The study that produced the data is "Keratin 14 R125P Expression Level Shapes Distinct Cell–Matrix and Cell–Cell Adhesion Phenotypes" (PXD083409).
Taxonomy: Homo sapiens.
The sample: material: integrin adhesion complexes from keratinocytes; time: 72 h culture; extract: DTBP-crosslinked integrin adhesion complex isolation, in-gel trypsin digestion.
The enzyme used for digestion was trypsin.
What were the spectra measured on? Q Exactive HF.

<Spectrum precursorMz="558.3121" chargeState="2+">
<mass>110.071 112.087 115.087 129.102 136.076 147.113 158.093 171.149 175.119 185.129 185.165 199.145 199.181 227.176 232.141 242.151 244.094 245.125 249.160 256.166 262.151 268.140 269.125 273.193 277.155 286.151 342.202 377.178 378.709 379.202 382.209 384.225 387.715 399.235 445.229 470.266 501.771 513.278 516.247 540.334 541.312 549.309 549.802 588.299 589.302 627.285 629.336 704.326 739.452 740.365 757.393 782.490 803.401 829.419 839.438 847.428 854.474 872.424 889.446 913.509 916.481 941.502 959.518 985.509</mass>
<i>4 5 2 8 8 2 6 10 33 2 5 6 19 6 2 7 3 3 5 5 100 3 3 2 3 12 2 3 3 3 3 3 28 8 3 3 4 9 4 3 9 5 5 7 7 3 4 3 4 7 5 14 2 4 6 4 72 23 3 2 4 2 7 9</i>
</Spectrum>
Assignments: immonium R-NH3 112.087; y1-NH3 158.093; y1 175.119; a2 199.181; b2 227.176; int. QL 242.151; int. DQ 244.094; y2-NH3 245.125; y2 262.151; b3 342.202; y3 377.178; y6-H2O 2+ 378.709; y6-NH3 2+ 379.202; y6 2+ 387.715; y7 2+ 445.229; b4 470.266; y8 2+ 501.771; int. DQLR 513.278; prec-H2O 2+ 549.309; prec-NH3 2+ 549.802; y5-NH3 629.336; b6 739.452; y6-NH3 757.393; b7 854.474; y7-NH3 872.424; y7 889.446; a8 913.509; b8 941.502; y8-NH3 985.509
Assignment: LLDQLRDSR
Assignment confidence: 0.99
Mods: none | Precursor error: +0.2 ppm | Explained intensity: 68% | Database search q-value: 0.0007 | Source protein: Laminin subunit beta-3 (LAMB3, Q13751) | Residues: 738-746 | Taxon: Homo sapiens | Measured neutral mass: 1114.610 Da | Order not fixed by the main ion series: L5-R6